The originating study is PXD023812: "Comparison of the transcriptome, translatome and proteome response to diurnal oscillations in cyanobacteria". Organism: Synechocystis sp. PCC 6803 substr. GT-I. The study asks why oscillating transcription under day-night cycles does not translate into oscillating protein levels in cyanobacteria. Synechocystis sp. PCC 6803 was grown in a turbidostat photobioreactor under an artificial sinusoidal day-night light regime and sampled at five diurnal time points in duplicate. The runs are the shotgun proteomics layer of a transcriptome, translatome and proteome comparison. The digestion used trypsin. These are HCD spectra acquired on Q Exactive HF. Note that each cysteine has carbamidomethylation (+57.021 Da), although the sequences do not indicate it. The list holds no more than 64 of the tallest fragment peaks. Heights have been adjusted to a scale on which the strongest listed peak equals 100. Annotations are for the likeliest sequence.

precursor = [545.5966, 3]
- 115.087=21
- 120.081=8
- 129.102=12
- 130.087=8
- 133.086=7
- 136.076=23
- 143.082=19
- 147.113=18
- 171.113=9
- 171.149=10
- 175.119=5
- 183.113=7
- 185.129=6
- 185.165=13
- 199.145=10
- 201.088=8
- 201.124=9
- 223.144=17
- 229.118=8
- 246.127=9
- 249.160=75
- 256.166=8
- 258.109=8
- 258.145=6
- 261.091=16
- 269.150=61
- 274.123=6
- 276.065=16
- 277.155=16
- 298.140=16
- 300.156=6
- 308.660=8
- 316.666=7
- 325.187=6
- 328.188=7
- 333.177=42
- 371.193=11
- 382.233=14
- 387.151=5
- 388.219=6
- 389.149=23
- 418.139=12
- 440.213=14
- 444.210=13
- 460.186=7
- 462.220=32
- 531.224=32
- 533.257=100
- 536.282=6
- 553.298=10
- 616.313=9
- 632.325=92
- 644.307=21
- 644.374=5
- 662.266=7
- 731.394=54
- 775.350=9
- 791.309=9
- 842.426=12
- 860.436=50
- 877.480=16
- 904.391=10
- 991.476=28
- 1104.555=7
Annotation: 147.113 (y1 +K), 333.177 (y3 +GE), 462.220 (y4 +E), 533.257 (y5 +A), 632.325 (y6 +V), 316.666 (y6²⁺), 731.394 (y7 +V), 860.436 (y8 +E), 991.476 (y9 +M), 1104.555 (y10 +I), 143.082 (b2 +AA), 256.166 (b3 +I), 371.193 (b4 +D), 531.224 (b5 +C), 644.307 (b6 +I), 775.350 (b7 +M), 904.391 (b8 +E), 129.102 (y1-H2O), 130.087 (y1-NH3), 258.145 (y2-H2O), 444.210 (y4-H2O), 842.426 (y8-H2O), 115.087 (a2), 616.313 (a6), 171.113 (internal VA), 171.149 (internal VV-CO), 185.129 (internal AI), 199.145 (internal VV), 201.088 (internal AE), 201.124 (internal ID-CO), 229.118 (internal ID), 246.127 (internal CI-CO), 258.109 (internal AEG), 261.091 (internal ME), 274.123 (internal CI), 276.065 (internal DC), 300.156 (internal AID), 328.188 (internal EVV), 387.151 (internal AEGE), 389.149 (internal IDC), 460.186 (internal AIDC)
Candidate peptides:
#1 AAIDCIMEVVAEGEK (prob. 99%)
Modified residues: only the fixed ones
Formula: C68H115N17O25S2
Monoisotopic mass: 1633.7691 Da
Intensity explained: 69%
Bonds covered: 12 of 14
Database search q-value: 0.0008
Source protein: DNA-binding protein HU (hup, P73418)
Cleavage: one end was not made by the enzyme
Order not shown by the fragments: G13-E14